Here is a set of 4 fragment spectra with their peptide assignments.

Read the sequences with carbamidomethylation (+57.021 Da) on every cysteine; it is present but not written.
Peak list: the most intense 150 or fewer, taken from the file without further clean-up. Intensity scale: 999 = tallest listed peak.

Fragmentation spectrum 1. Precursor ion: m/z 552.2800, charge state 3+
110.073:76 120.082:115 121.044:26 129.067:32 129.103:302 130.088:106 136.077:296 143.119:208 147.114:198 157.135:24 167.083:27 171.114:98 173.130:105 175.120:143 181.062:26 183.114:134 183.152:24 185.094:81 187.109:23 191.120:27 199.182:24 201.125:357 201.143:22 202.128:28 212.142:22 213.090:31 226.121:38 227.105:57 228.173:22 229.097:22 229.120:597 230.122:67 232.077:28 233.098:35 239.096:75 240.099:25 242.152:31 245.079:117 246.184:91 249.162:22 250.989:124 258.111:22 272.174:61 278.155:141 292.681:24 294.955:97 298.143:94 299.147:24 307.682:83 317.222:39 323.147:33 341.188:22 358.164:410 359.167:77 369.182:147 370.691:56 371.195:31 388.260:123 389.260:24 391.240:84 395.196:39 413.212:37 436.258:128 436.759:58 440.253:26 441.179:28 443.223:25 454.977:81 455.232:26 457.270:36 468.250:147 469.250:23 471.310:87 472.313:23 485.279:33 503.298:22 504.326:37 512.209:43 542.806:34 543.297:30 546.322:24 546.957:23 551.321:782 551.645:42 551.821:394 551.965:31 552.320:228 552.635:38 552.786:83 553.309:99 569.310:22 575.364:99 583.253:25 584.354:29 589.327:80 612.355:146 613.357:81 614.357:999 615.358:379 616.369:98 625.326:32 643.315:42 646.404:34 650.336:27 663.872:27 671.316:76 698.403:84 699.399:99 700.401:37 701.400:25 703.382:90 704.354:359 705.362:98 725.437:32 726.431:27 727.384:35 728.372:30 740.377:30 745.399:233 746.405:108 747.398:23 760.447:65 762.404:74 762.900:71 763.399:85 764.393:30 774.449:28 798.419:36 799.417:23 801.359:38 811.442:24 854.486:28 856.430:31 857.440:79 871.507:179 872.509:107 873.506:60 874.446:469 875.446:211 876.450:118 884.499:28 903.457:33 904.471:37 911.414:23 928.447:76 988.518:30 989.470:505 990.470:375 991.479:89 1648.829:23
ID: [Acetyl]-WPARIDEMPEAAVK
Probability: 90%
Not ruled out: none found
Identified fragments:
614.357	y6
989.470	y9
874.446	y8
358.164	int. IDE
615.358	y6 iso1
990.470	y9 iso1
129.103	y1-H2O
745.399	y7
875.446	y8 iso1
147.114	y1
369.182	int. PEAA
468.250	int. PEAAV
388.260	y4
876.450	y8 iso2
746.405	y7 iso1
130.088	y1-NH3
298.143	int. PEA
246.184	y2
991.479	y9 iso2
763.399	b6-H2O
307.682	y6^2
359.167	int. IDE iso1
317.222	y3
727.384	y7-H2O
242.152	int. AAV
856.430	y8-H2O
371.195	int. EAAV
728.372	y7-NH3
389.260	y4 iso1
299.147	int. PEA iso1
469.250	int. PEAAV iso1
229.097	b1
228.173	y2-H2O

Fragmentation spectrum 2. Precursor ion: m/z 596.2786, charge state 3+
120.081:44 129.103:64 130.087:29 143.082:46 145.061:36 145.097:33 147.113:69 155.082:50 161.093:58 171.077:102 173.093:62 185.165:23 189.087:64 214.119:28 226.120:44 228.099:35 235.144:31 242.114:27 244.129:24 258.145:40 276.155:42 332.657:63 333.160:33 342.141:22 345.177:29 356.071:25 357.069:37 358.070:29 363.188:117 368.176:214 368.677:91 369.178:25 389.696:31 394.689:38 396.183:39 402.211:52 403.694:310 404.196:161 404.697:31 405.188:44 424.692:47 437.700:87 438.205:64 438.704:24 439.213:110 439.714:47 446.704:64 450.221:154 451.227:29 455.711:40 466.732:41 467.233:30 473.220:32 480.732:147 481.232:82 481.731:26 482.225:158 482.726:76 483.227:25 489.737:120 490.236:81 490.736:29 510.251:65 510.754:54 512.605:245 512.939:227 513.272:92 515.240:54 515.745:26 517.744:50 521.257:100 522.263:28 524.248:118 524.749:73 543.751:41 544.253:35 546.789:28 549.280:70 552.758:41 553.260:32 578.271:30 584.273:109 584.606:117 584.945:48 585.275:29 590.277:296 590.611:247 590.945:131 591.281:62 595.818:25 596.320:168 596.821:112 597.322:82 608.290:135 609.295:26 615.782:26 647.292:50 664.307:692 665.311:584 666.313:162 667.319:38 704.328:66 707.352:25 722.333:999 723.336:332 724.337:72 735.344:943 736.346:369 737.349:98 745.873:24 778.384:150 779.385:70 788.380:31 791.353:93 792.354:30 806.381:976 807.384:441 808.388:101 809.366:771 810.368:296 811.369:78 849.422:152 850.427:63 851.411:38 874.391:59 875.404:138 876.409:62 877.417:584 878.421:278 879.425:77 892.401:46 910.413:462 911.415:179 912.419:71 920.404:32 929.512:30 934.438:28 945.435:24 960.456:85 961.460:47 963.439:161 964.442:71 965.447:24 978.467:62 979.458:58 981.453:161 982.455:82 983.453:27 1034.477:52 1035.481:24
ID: RGTSFDAAATSGGSASSEK
Probability: 99%
Not ruled out: none found
Identified fragments:
722.333	y8
806.381	b8
735.344	b7
809.366	y9
664.307	b6
665.311	b6 iso1
877.417	b9
910.413	y10
807.384	b8 iso1
736.346	b7 iso1
723.336	y8 iso1
403.694	b8^2
810.368	y9 iso1
590.277	b13^2
878.421	b9 iso1
368.176	b7^2
911.415	y10 iso1
666.313	b6 iso2
404.196	b8^2 iso1
981.453	y11
963.439	y11-H2O
482.225	y11-H2O^2
450.221	y4
849.422	a9
778.384	a8
480.732	b10-H2O^2
608.290	y6
489.737	b10^2
524.248	b11-H2O^2
363.188	y3
439.213	b9^2
171.077	int. TS-H2O
808.388	b8 iso2
521.257	y5
737.349	b7 iso2
791.353	y9-H2O
368.677	b7^2 iso1
960.456	b10-H2O
982.455	y11 iso1
481.232	b10-H2O^2 iso1
490.236	b10^2 iso1
811.369	y9 iso2
879.425	b9 iso2
482.726	y11-H2O^2 iso1
524.749	b11-H2O^2 iso1
724.337	y8 iso2
964.442	y11-H2O iso1
912.419	y10 iso2
779.385	a8 iso1
549.280	b5
147.113	y1
704.328	y8-H2O
129.103	y1-H2O
189.087	int. TS
446.704	y10-H2O^2
332.657	b6^2
850.427	a9 iso1
173.093	y3-H2O^2
978.467	b10
161.093	int. TS-CO
402.211	b4
1034.477	y12-H2O
517.744	y12-H2O^2
439.714	b9^2 iso1
961.460	b10-H2O iso1
143.082	int. AA
892.401	y10-H2O
405.188	y9^2
120.081	immonium F
226.120	int. AAT-H2O
276.155	y2
552.758	b12-H2O^2
258.145	y2-H2O
455.711	y10^2
396.183	y9-H2O^2
394.689	b8-H2O^2
667.319	b6 iso3
145.061	int. SG
333.160	b6^2 iso1
553.260	b12-H2O^2 iso1
404.697	b8^2 iso2
792.354	y9-H2O iso1
130.087	y1-NH3
490.736	b10^2 iso2
451.227	y4 iso1
345.177	y3-H2O
214.119	int. AAA
522.263	y5 iso1
983.453	y11 iso2
609.295	y6 iso1
481.731	b10-H2O^2 iso2
483.227	y11-H2O^2 iso2
369.178	b7^2 iso2
707.352	a7
965.447	y11-H2O iso2
244.129	int. AAT
1035.481	y12-H2O iso1

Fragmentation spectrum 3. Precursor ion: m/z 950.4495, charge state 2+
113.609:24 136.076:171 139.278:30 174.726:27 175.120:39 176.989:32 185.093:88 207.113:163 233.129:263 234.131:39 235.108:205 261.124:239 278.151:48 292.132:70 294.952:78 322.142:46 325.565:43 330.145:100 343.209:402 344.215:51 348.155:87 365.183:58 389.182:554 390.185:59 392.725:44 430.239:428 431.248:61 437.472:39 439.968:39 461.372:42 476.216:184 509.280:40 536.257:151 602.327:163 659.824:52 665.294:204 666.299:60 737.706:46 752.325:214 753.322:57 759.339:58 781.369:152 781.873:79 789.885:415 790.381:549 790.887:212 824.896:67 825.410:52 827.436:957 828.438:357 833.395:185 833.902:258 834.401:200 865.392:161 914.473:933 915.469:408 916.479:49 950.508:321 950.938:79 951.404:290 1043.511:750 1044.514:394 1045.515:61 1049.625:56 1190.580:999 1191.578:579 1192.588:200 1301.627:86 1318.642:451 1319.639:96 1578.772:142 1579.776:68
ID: AYSPYQFESPQTASPAR
Probability: 99%
Not ruled out: none found
Identified fragments:
1190.580	y11
827.436	y8
914.473	y9
1043.511	y10
1191.578	y11 iso1
389.182	int. PYQ
790.381	y14^2 iso1
1318.642	y12
430.239	y4
789.885	y14^2
915.469	y9 iso1
343.209	y3
1044.514	y10 iso1
828.438	y8 iso1
233.129	int. PY-CO
833.902	y15^2 iso1
261.124	int. PY
752.325	int. PYQFES
790.887	y14^2 iso2
235.108	b2
665.294	int. PYQFE
1192.588	y11 iso2
834.401	y15^2 iso2
833.395	y15^2
476.216	int. SPYQ
136.076	immonium Y
602.327	y6
207.113	a2
781.369	y14-NH3^2
1578.772	y14
330.145	int. YSP-H2O
1319.639	y12 iso1
185.093	int. SP
348.155	int. YSP
1301.627	y12-NH3
781.873	y14-NH3^2 iso1
292.132	int. YQ
1579.776	y14 iso1
824.896	y15-NH3^2
1045.515	y10 iso2
666.299	int. PYQFE iso1
390.185	int. PYQ iso1
753.322	int. PYQFES iso1
659.824	y12^2
344.215	y3 iso1
916.479	y9 iso2
322.142	b3
234.131	int. PY-CO iso1
175.120	y1

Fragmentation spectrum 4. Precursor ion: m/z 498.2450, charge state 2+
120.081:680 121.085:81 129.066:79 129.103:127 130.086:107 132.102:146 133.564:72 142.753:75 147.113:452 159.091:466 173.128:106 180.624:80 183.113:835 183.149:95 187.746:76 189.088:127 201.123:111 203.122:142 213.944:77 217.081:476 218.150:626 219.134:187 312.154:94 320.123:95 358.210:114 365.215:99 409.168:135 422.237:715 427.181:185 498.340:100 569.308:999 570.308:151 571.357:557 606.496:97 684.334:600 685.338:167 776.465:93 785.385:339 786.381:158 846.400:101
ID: [Gln->pyro-Glu]-QVTDFGFAK
Probability: 99%
Not ruled out: none found
Identified fragments:
569.308	y5
183.113	a2
422.237	y4
120.081	immonium F
218.150	y2
684.334	y6
217.081	int. TD
147.113	y1
785.385	y7
427.181	b4
685.338	y6 iso1
786.381	y7 iso1
570.308	y5 iso1
409.168	b4-H2O
129.103	y1-H2O
189.088	int. TD-CO
201.123	y2-NH3
130.086	y1-NH3
365.215	y3
320.123	int. DFG
312.154	b3
121.085	immonium F iso1

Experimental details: This sample is of Homo sapiens origin. Fragmentation = HCD.